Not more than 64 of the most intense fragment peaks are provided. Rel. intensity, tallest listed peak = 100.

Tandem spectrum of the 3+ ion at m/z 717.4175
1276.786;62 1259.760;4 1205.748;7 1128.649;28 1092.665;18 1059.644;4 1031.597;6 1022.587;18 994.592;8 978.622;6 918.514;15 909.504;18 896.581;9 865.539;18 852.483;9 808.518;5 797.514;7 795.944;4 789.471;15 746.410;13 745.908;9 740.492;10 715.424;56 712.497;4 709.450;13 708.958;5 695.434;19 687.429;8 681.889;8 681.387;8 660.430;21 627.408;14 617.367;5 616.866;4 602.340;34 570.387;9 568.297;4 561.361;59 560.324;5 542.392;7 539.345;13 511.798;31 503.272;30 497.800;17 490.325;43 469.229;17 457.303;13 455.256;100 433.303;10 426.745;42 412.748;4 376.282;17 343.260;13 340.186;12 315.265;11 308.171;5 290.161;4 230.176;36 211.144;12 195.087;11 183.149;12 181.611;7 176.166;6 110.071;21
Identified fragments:
ion	m/z
y(1)	376.282
y(2)	433.303
y(3)	490.325
y(4)	561.361
y(5)	660.430
y(6)	789.471
y(7)	918.514
y(8)	1031.597
y(9)	1128.649
b(3)	503.272
b(4)	602.340
b(5)	715.424
b(6)	852.483
b(6)++	426.745
b(7)	909.504
b(7)++	455.256
b(8)	1022.587
b(8)++	511.798
b(9)++	560.324
b(10)++	616.866
b(11)++	681.387
b(12)++	745.908
a(5)	687.429
a(8)	994.592
int LP-CO	183.149
int HG	195.087
int LP	211.144
int IHG	308.171
int PLE	340.186
int PLEE	469.229
int PLEEV	568.297
imm H	110.071
b(10)++ iso1	617.367
b(11)++ iso1	681.889
b(12)++ iso1	746.410
Top hit: (+229.16)-TGDVIHGLPLEEVAGGK(+229.16) (near certain, 99%)
PTMs: a TMT 6/10/11-plex tag on the N-terminus and a TMT 6/10/11-plex tag on K17 | Calculated mass: 2149.2149 Da | Precursor mass error: +7.3 ppm | Intensity explained: 67% | Cleavages seen: 14 of 16 | Residues whose order the peaks leave open: T1-D3
Looks chimeric with: (+229.16)-INLGIGVYK(+229.16) (2+, m/z 717.96): b(2) 457.303, y(2) 539.345, b(3) 570.387, b(4) 627.408, y(4) 695.434, b(5) 740.492, b(6) 797.514, y(5) 808.518, y(6) 865.539, b(7) 896.581, y(7) 978.622, b(8) 1059.644, y(8) 1092.665

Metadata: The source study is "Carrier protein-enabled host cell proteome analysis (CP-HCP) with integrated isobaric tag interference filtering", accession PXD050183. Source organism: Escherichia coli. DH5-alpha E. coli grown in LB, lysed, trypsin-digested, TMT-labelled and multiplexed with varying carrier proteome and BSA; analysed on Orbitrap Fusion by data-dependent MS2 or SPS-MS3 with real-time search. Sample conditions: strain: DH5-alpha; material: cell lysate digest; medium: LB broth. enzyme=trypsin. Fragmentation: HCD; instrument: Orbitrap Fusion.